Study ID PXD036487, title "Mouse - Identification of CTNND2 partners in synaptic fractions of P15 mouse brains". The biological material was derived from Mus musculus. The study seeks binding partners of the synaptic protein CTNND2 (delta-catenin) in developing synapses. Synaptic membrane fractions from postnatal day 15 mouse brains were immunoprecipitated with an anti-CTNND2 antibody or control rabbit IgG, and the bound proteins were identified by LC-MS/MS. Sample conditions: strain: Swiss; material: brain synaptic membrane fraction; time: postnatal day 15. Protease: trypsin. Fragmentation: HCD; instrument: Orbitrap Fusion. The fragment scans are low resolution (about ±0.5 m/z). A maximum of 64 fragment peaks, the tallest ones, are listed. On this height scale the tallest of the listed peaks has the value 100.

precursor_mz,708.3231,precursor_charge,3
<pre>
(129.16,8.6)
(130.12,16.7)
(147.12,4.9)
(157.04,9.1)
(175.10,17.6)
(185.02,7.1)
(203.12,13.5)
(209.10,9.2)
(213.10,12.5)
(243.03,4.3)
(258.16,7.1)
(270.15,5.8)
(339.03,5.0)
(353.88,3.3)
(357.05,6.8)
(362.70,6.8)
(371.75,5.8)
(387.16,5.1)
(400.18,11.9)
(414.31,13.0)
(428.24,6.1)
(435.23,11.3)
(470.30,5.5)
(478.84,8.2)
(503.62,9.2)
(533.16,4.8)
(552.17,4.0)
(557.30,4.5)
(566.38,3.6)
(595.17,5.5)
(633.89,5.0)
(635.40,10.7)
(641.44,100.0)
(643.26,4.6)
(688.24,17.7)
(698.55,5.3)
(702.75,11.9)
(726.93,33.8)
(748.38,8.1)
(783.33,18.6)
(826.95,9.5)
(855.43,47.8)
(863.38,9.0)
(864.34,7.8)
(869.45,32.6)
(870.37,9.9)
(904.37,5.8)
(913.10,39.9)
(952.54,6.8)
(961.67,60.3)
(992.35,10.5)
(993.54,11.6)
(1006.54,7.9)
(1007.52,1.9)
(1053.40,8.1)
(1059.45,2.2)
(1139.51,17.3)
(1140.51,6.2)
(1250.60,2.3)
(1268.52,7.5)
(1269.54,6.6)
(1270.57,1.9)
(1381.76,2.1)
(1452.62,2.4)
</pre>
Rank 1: HAEEKFIEFEDSQEQEK
P(correct): 0.99
Close rivals: none found
Mods: none; Formula: C92H135N23O35; Calculated mass: 2121.9491 Da; Error: -0.8 ppm; Share of listed intensity explained: 32%; Bond coverage: 11 of 16; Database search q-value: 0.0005; Protein match: C-Jun-amino-terminal kinase-interacting protein 4 (Spag9, Q58A65); Position in protein: 98-114; Species: Mus musculus; Observed mass: 2121.947 Da
Ion assignments: 147.12 is y1; 533.16 is y4; 748.38 is y6; 863.38 is y7; 992.35 is y8; 1139.51 is y9; 1268.52 is y10; 1381.76 is y11; 993.54 is y16^2; 209.10 is b2; 595.17 is b5; 371.75 is b6^2; 855.43 is b7; 428.24 is b7^2; 566.38 is b9^2; 688.24 is b11^2; 129.16 is y1-18; 130.12 is y1-17; 258.16 is y2-18; 387.16 is y3-17; 643.26 is y5-18; 1250.60 is y10-18; 557.30 is b9-18^2; 702.75 is precursor-18^3; 1140.51 is y9 13C; 1269.54 is y10 13C